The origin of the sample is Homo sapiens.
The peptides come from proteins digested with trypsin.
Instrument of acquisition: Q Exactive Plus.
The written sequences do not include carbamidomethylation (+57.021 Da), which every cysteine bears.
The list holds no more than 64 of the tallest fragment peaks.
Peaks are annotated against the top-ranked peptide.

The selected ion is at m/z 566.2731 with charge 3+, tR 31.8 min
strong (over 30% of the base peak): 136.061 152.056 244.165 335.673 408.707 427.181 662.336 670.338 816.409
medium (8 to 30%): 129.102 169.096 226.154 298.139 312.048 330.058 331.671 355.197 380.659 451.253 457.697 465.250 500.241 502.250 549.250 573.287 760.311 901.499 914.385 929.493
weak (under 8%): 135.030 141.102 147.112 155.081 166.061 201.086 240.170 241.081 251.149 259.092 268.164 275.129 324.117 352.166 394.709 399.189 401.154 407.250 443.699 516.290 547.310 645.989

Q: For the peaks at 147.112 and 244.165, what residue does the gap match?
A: The gap equals 97.053 and corresponds to proline (P), which has a residue mass of 97.053.

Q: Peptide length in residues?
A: Number of residues: 15.

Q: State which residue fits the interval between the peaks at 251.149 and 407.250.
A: A gap of 156.101 fits arginine (R), residue mass 156.101.

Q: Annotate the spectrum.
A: 147.11 is y1 +K, 244.17 is y2 +P, 502.25 is y4 +EE, 573.29 is y5 +A, 670.34 is y6 +P, 335.67 is y6++, 251.15 is b2 +IH, 407.25 is b3 +R, 760.31 is b6 +AS[Phospho]D, 380.66 is b6++, 914.39 is b8 +PG, 457.70 is b8++, 129.10 is y1-H2O, 226.15 is y2-H2O, 355.20 is y3-H2O, 547.31 is b5-H3PO4, 662.34 is b6-H3PO4, 331.67 is b6-H3PO4++, 816.41 is b8-H3PO4, 408.71 is b8-H3PO4++, 929.49 is b9-H3PO4, 465.25 is b9-H3PO4++, 141.10 is int PA-CO, 155.08 is int PG, 169.10 is int PA, 201.09 is int AE, 241.08 is int EE-H2O, 259.09 is int EE, 268.16 is int PGL, 298.14 is int PAE, 427.18 is int PAEE

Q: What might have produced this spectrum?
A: IHRAS[Phospho]DPGLPAEEPK, probability 99%

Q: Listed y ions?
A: y1, y2, y4, y5 and y6.

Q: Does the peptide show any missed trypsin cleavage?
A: 1 left uncut: after R3.